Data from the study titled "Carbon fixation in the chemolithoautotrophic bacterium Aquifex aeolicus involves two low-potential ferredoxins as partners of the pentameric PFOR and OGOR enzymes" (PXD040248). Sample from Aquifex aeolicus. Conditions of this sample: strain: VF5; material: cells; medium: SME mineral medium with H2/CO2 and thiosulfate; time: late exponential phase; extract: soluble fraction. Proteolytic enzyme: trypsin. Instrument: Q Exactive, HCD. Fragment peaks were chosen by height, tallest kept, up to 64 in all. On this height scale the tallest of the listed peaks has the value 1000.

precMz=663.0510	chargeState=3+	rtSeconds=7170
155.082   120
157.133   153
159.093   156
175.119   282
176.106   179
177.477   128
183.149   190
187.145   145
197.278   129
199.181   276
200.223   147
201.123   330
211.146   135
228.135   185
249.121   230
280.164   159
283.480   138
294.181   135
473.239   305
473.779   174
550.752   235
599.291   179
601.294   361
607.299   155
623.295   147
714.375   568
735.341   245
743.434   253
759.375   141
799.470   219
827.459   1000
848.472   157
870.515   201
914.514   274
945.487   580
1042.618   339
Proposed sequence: FTVVRVPDKPGIAAEIFK
Confidence: fairly confident
Chemical formula: C94H151N23O24 | Mass error: +0.5 ppm | Matched intensity: 15% | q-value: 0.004 | Source protein: Aspartokinase (lysC, O67221) | Position in protein: 263-280 | Protein's organism: Aquifex aeolicus | Order not shown by the fragments: F1-T2, V3-P7, G11-I16, F17-K18
Ions assigned:
b9	1042.618
b8	914.514
b2	249.121
b7	799.470
y8	848.472
y2	294.181